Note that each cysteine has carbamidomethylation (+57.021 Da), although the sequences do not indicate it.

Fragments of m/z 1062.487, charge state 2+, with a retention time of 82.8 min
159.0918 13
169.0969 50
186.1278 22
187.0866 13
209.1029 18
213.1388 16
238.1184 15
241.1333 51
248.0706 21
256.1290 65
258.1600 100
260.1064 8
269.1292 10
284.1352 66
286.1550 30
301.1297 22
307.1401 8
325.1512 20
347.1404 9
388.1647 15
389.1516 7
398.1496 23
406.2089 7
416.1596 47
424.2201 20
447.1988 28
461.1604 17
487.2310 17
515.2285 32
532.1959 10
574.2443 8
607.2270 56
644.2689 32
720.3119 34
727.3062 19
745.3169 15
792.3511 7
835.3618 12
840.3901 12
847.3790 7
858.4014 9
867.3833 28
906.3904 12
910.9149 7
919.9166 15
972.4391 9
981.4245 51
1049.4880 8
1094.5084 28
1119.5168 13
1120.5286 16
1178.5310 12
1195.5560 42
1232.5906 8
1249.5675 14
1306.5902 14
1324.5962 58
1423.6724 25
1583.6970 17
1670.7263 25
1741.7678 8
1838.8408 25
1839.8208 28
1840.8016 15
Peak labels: 159.09 = imm(W) | 169.10 = internal PA | 209.10 = internal HA | 238.12 = internal PAS-H2O | 248.07 = internal SC | 256.13 = internal PAS | 258.16 = a2 | 260.11 = internal CV | 284.14 = y3 | 286.16 = b2 | 301.13 = internal YH | 347.14 = internal SCV | 389.15 = internal CVE | 416.16 = internal PASC | 447.20 = y4 | 461.16 = internal CYH | 515.23 = internal PASCV | 532.20 = internal CYHA | 574.24 = internal LCYH | 607.23 = y5 | 644.27 = internal PASCVE | 720.31 = y6 | 792.35 = y13^2+ | 867.38 = y7 | 910.91 = y16-H2O^2+ | 919.92 = y16^2+ | 981.42 = y8 | 1094.51 = y9 | 1178.53 = y10-NH3 | 1195.56 = y10 | 1306.59 = y11-H2O | 1324.60 = y11 | 1423.67 = y12 | 1583.70 = y13 | 1670.73 = y14 | 1741.77 = y15
Best candidate: WVPASCVETINFLCYHAG [0.50] or WVPASCVETLNFLCYHAG [0.50]
The I/L forms fit the peaks equally well.
Observed mass: 2122.959 Da

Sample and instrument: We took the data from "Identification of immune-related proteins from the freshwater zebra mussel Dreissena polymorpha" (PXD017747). The sample is from Dreissena polymorpha. Protease for the digest: trypsin. The data come from Q Exactive HF.